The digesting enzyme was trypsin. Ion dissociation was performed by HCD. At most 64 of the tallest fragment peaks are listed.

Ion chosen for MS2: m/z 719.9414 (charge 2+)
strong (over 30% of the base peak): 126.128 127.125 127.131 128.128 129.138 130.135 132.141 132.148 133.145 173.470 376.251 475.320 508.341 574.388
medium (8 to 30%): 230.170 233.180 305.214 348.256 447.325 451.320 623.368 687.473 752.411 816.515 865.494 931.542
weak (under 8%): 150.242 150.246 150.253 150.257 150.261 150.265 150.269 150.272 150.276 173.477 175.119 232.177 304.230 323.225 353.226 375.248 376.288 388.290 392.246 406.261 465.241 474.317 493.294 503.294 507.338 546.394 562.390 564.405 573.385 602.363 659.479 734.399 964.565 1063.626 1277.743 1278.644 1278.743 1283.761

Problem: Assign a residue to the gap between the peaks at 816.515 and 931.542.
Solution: Difference 115.027, in line with aspartate (D) (residue mass 115.027).

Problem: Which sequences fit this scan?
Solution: [iTRAQ8plex]-AVVIEDGK[iTRAQ8plex]
Certainty: 99%

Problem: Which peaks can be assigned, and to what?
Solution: 451.320 -> y1+ +K[iTRAQ8plex], 508.341 -> y2+ +G, 623.368 -> y3+ +D, 752.411 -> y4+ +E, 865.494 -> y5+ +I, 964.565 -> y6+ +V, 1063.626 -> y7+ +V, 376.251 -> b1+ +[iTRAQ8plex]-A, 475.320 -> b2+ +V, 574.388 -> b3+ +V, 687.473 -> b4+ +I, 816.515 -> b5+ +E, 931.542 -> b6+ +D, 734.399 -> y4-H2O+, 348.256 -> a1+, 447.325 -> a2+, 546.394 -> a3+, 659.479 -> a4+, 305.214 -> whole tag

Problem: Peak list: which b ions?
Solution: b1, b2, b3, b4, b5 and b6.